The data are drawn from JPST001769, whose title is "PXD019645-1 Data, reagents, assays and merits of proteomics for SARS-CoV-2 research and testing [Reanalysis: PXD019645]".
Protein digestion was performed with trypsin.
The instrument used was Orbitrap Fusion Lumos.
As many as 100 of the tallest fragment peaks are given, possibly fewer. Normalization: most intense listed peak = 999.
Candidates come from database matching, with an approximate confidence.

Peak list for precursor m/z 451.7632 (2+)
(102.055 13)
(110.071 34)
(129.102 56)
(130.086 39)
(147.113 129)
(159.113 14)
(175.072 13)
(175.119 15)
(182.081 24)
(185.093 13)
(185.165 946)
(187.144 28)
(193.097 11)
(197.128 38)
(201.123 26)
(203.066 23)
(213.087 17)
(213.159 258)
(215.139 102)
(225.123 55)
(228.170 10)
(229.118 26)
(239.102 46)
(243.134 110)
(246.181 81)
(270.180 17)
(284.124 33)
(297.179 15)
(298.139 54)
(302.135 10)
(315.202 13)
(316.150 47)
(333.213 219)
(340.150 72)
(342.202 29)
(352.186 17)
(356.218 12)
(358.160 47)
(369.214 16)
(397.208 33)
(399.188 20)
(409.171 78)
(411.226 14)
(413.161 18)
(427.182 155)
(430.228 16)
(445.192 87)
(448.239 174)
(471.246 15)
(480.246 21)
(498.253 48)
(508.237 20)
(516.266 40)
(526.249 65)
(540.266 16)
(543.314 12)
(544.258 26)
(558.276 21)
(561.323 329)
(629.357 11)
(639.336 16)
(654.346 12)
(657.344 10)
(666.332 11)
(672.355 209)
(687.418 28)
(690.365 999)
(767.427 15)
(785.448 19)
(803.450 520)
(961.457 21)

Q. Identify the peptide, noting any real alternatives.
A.
  VLELDSVK | near certain

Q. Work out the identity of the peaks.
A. 147.11: y1, 246.18: y2, 333.21: y3, 448.24: y4, 561.32: y5, 690.37: y6, 803.45: y7, 213.16: b2, 342.20: b3, 657.34: b6, 129.10: y1-H2O, 130.09: y1-NH3, 228.17: y2-H2O, 315.20: y3-H2O, 430.23: y4-H2O, 543.31: y5-H2O, 672.36: y6-H2O, 639.34: b6-H2O, 185.17: a2, 175.07: int DS-CO, 201.12: int LD-CO, 203.07: int DS, 215.14: int LE-CO, 225.12: int LE-H2O, 229.12: int LD, 243.13: int LE, 284.12: int DSV-H2O, 298.14: int LDS-H2O, 302.14: int DSV, 316.15: int LDS, 340.15: int ELD-H2O, 356.22: int LEL, 358.16: int ELD, 445.19: int ELDS, 471.25: int LELD, 102.06: imm. E

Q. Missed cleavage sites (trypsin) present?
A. Missed cleavages: none.